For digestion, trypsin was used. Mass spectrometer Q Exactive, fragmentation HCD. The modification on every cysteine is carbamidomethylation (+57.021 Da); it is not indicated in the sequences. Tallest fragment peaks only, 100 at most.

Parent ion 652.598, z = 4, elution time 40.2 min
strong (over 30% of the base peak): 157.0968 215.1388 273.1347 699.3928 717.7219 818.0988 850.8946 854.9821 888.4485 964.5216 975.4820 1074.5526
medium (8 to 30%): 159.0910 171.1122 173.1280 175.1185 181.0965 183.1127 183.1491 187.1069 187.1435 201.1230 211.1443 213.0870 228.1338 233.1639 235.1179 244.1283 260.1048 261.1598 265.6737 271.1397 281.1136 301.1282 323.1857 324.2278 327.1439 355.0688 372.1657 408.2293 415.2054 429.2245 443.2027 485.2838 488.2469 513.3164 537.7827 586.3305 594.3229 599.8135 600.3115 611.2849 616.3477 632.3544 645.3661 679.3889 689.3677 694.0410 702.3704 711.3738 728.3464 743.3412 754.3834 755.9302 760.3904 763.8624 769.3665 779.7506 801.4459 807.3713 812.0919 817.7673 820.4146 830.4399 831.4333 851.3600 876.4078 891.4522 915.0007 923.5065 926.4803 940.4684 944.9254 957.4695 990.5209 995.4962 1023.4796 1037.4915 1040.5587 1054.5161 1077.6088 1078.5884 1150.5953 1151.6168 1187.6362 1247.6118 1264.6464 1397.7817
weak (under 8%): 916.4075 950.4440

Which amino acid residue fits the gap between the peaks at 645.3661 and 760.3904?
The separation is 115.0243, consistent with aspartate (D) at residue mass 115.0269.

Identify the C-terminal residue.
Lysine (K).

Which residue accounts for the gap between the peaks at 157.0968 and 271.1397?
It works out to 114.0429, which fits asparagine (N) (residue mass 114.0429).

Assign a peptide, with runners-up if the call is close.
GVNWASFHPTLPLIVSGADDRQVK
Confidence in the match: 0.99

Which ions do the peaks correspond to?
  975.4820 y9
  854.9821 y16^2
  1074.5526 y10
  888.4485 y8
  699.3928 y13^2
  273.1347 NW-28 internal
  717.7219 y20^3
  157.0968 b2
  818.0988 y22^3+i
  215.1388 TL internal
  271.1397 b3
  159.0910 imm W
  372.1657 NWA internal
  301.1282 NW internal
  645.3661 y5
  488.2469 y9^2
  443.2027 ASFH internal
  1397.7817 y13
  537.7827 y10^2
  211.1443 LP internal
  235.1179 HP internal
  513.3164 y4-17
  183.1491 LP-28 internal
  779.7506 y21^3
  817.7673 y22^3
  831.4333 y7
  594.3229 y11^2
  1187.6362 y11
  760.3904 y6
  187.1435 TL-28 internal
  923.5065 y17^2
  265.6737 y4^2
  228.1338 QV internal
  755.9302 y14^2
  915.0007 y17-17^2
  323.1857 y5^2
  187.1069 VS internal
  1040.5587 y19^2
  324.2278 LPL internal
  957.4695 y9-18
  694.0410 y19^3
  244.1283 VSG internal

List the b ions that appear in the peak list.
b2 and b3.

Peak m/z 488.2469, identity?
The signal at m/z 488.2469 corresponds to y9^2, namely the last 9 residues (SGADDRQVK), charge 2+.

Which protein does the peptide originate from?
Coatomer subunit alpha (LOC104238264, A0A1U7XVB3, Nicotiana sylvestris), residues 206 to 229; it is shared, with other genes numbering 5.

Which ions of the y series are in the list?
y4, y5, y6, y7, y8, y9, y10, y11, y13, y14, y16, y17, y19, y20, y21 and y22.